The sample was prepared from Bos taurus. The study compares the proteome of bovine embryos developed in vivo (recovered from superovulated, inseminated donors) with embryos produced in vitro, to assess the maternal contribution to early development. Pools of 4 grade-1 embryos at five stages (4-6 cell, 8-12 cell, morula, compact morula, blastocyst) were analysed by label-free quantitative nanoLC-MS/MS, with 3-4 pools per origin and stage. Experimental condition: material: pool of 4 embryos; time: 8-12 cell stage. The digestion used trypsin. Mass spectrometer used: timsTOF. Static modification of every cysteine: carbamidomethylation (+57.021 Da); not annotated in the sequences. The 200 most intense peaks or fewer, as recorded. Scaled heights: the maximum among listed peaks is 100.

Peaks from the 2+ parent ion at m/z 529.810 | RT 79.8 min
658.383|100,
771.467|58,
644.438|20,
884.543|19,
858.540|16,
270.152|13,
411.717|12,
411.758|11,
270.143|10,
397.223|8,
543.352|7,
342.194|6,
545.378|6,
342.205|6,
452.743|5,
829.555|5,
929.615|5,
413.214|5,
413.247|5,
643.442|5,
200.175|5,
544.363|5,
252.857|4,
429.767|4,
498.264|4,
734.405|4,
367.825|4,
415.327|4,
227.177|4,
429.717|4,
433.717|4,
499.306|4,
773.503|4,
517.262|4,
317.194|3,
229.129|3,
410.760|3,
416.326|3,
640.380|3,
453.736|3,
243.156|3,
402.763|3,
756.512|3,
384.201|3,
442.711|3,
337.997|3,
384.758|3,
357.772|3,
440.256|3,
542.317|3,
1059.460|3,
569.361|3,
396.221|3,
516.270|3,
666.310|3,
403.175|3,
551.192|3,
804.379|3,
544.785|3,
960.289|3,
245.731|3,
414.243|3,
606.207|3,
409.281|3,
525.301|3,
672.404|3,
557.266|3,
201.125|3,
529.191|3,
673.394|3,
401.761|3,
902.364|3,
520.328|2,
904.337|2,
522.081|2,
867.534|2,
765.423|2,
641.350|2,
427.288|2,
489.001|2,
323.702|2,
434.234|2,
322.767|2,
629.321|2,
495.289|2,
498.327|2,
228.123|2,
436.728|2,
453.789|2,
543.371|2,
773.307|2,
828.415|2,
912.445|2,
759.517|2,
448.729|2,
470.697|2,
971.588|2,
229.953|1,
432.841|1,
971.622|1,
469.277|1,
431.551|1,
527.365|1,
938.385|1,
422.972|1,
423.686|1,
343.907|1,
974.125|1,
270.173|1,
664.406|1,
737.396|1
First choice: SSLLDILAAR
Probability: 0.99
Chemical formula: C46H83N13O15
Share of listed intensity explained: 40%
Backbone bonds with an ion: 6 of 9
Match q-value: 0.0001
Ion assignments: 229.129: y2-17 | 270.143: b3-18 | 317.194: y3 | 413.247: y4-17 | 498.264: b5-18 | 516.270: b5 | 543.352: y5 | 640.380: y6-18 | 641.350: y6-17 | 658.383: y6 | 771.467: y7 | 867.534: y8-17 | 884.543: y8 | 971.588: y9